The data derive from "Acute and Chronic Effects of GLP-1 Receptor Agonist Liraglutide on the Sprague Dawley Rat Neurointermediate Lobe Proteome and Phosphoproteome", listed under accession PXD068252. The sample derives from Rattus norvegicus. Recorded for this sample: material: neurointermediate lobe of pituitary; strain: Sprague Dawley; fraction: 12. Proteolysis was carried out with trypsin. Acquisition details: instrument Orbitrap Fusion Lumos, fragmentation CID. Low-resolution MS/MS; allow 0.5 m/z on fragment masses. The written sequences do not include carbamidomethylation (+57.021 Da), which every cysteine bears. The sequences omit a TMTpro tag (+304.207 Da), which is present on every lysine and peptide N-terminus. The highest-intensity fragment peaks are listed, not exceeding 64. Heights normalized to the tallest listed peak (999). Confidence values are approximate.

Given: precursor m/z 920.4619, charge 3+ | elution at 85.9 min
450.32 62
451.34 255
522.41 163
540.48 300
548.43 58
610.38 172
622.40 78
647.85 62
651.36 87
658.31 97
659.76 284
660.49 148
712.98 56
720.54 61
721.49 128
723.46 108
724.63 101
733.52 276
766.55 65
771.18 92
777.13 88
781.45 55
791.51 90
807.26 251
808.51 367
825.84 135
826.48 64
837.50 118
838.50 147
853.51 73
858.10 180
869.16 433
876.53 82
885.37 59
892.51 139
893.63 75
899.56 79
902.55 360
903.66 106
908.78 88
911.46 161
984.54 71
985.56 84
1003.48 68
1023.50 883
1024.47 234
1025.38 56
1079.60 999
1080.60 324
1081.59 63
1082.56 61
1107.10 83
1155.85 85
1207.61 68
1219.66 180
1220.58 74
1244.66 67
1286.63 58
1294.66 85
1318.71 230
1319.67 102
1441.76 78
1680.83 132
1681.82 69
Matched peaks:
y1 451.34
y2 522.41
y7^2 540.48
b9^2 610.38
y9^2 647.85
y3 651.36
b10^2 659.76
y10^2 721.49
b11^2 733.52
y4 766.55
y11^2 771.18
b12^2 777.13
b5 838.50
y5 853.51
y13^2 869.16
b7 1023.50
b7+i 1024.47
y7 1079.60
y7+i 1080.60
y8 1207.61
b9 1219.66
b9+i 1220.58
y9 1294.66
b10 1318.71
b10+i 1319.67
y10 1441.76
b13 1680.83
b13+i 1681.82
Peptide matches:
1. EASDMGQPVVFSQPESDEAK - 99%
Elemental formula: C106[13C]14H189N25[15N]4O42S; Calculated monoisotopic mass: 2758.3617 Da; Precursor error: +0.8 ppm; Intensity explained: 61%; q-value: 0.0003; Protein's organism: Rattus norvegicus; Measured neutral mass: 2758.364 Da; Stretches of unproven order: E1-M5, G6-Q7, P8-V9, P14-E15